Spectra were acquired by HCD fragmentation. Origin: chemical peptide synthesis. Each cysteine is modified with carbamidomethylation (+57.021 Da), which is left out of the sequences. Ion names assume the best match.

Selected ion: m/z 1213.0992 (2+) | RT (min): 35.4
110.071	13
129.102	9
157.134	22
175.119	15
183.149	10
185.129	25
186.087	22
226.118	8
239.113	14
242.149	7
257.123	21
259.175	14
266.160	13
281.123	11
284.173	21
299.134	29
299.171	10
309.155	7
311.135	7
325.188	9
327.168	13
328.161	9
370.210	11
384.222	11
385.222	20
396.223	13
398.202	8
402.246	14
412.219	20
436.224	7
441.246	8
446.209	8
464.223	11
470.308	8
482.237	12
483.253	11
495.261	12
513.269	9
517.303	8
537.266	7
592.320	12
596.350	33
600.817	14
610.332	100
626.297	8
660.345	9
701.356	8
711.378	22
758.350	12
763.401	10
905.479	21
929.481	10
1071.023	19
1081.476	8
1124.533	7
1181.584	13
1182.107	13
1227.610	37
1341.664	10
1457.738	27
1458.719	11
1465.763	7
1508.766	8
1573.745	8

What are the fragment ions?
110.07: imm(H), 129.10: y_1-H2O, 157.13: a_2, 185.13: b_2, 242.15: b_3, 257.12: internal GQA, 266.16: y_2-H2O, 281.12: internal PSN-H2O, 284.17: y_2, 299.13: internal PSN, 299.17: internal IGQ, 309.16: internal TPQ-H2O, 327.17: internal TPQ, 370.21: b_4, 385.22: y_3, 398.20: internal ATPQ, 412.22: internal PSNL, 441.25: b_5, 464.22: internal PQTH, 495.26: y_4-H2O, 513.27: internal PSNLT, 592.32: y_5-H2O, 610.33: y_5, 711.38: y_6, 929.48: y_8, 1227.61: y_11, 1341.66: y_12, 1573.75: y_14

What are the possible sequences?
AIGQAPSNLTMNPSNFATPQTHK [99%]

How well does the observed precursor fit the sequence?
Theoretical m/z = 1213.1001, thus error = -0.7 ppm.

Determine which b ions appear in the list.
b2, b3, b4 and b5.